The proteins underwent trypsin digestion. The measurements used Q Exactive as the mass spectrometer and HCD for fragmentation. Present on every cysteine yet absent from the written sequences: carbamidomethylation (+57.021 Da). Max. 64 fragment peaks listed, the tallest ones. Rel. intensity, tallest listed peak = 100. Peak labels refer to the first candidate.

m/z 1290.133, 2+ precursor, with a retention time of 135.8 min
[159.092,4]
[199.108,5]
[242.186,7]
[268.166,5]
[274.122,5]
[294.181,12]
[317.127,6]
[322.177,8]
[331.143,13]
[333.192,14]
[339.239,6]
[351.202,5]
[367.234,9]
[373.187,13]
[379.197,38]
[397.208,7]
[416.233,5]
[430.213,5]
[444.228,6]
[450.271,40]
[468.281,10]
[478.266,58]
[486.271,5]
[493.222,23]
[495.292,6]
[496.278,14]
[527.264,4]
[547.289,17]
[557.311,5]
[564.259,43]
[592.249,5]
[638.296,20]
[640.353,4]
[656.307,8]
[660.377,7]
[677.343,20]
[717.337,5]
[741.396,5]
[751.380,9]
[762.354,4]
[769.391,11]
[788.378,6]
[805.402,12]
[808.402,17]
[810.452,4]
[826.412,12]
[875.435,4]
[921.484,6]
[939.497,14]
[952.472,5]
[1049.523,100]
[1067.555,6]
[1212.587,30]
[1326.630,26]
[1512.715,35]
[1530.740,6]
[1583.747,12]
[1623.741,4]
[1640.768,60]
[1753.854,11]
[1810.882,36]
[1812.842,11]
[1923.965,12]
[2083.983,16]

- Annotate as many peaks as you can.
  y2 333.192
y3 493.222
y4 564.259
y5 677.343
y6 805.402
y7 952.472
y8 1049.523
y9 1212.587
y10 1326.630
y11 1512.715
y12 1583.747
y13 1640.768
y14 1753.854
y15 1810.882
y16 1923.965
y17 2083.983
b4 397.208
b5 496.278
b6 656.307
b7 769.391
b8 826.412
b9 939.497
b11 1067.555
b14 1530.740
y6-NH3 788.378
y13-NH3 1623.741
b3-H2O 322.177
b4-H2O 379.197
b5-H2O 478.266
b6-H2O 638.296
b7-H2O 751.380
b8-H2O 808.402
b9-H2O 921.484
a2 199.108
a5 468.281
a7 741.396
PLG internal 268.166
CL internal 274.122
GVC internal 317.127
CLG internal 331.143
PLGV internal 367.234
PFQ internal 373.187
LGVC internal 430.213
CLGI internal 444.228
PFQI internal 486.271
PLGVC internal 527.264
PFQIA internal 557.311
PLGVCL internal 640.353
PFQIAC internal 717.337
imm. W 159.092

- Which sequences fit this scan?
  1) EPLGVCLGIGAWNYPFQIACWK, probability 0.99

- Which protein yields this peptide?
  4-trimethylaminobutyraldehyde dehydrogenase (Aldh9a1, Q9JLJ3), residues 145 to 166.

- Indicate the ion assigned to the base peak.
  The peak at m/z 1049.523 belongs to y8, i.e. the last 8 residues (PFQIACWK), charge 1+.